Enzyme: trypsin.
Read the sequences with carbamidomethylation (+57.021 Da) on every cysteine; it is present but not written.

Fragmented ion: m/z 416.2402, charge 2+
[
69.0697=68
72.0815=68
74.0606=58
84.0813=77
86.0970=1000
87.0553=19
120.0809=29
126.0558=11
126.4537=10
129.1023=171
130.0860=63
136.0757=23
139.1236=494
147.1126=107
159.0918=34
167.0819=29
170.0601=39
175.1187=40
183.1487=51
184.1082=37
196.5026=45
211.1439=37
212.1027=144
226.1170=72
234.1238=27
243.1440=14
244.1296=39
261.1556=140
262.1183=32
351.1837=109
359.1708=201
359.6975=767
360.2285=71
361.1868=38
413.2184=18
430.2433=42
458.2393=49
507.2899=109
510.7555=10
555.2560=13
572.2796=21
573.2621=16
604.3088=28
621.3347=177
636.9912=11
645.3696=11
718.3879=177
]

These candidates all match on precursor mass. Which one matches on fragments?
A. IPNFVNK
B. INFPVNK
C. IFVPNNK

A

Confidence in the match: firm
Ion assignments: 147.1126 (y1+); 261.1556 (y2+); 507.2899 (y4+); 621.3347 (y5+); 718.3879 (y6+); 359.6975 (y6++); 211.1439 (b2+); 129.1023 (y1-H2O+); 130.0860 (y1-NH3+); 243.1440 (y2-H2O+); 244.1296 (y2-NH3+); 604.3088 (y5-NH3+); 351.1837 (y6-NH3++); 183.1487 (a2+); 184.1082 (int PN-CO); 212.1027 (int PN); 234.1238 (int NF-CO); 262.1183 (int NF); 359.1708 (int PNF); 361.1868 (int NFV); 458.2393 (int PNFV); 572.2796 (int PNFVN); 72.0815 (imm V); 84.0813 (imm K-NH3); 86.0970 (imm L/I); 87.0553 (imm N); 120.0809 (imm F)